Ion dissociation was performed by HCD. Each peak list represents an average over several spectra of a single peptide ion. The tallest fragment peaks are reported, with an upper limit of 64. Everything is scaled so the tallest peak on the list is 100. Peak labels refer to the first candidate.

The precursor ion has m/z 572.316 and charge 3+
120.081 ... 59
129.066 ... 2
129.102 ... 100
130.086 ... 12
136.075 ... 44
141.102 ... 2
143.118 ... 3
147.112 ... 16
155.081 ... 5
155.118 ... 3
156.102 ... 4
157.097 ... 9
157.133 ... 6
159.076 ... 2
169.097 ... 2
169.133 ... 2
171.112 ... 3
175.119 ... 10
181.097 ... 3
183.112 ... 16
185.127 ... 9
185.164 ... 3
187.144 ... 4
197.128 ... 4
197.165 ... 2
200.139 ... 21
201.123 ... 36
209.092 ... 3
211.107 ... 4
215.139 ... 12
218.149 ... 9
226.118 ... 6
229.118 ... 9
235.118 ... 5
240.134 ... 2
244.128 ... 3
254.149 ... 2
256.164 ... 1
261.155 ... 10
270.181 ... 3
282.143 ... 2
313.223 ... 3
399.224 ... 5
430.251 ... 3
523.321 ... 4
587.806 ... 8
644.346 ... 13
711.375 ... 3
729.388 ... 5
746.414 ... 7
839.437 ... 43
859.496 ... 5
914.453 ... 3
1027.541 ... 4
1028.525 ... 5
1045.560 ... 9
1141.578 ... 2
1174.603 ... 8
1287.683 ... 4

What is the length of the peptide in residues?
Residue count: 15.

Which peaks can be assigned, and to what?
y1-H2O at 129.102, y1-NH3 at 130.086, y1 at 147.112, a2 at 201.123, b2-H2O at 211.107, b2 at 229.118, y2-NH3 at 244.128, y2 at 261.155, b3-H2O at 282.143, internal AKI at 313.223, y7 2+ at 430.251, b5-H2O at 523.321, y10 2+ at 587.806, y11 2+ at 644.346, y6-NH3 at 729.388, y6 at 746.414, y7 at 859.496, y9-H2O at 1027.541, y9-NH3 at 1028.525, y9 at 1045.560, y10 at 1174.603, y11 at 1287.683

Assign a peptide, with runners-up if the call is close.
EVAKIEGEISRIENK, 99%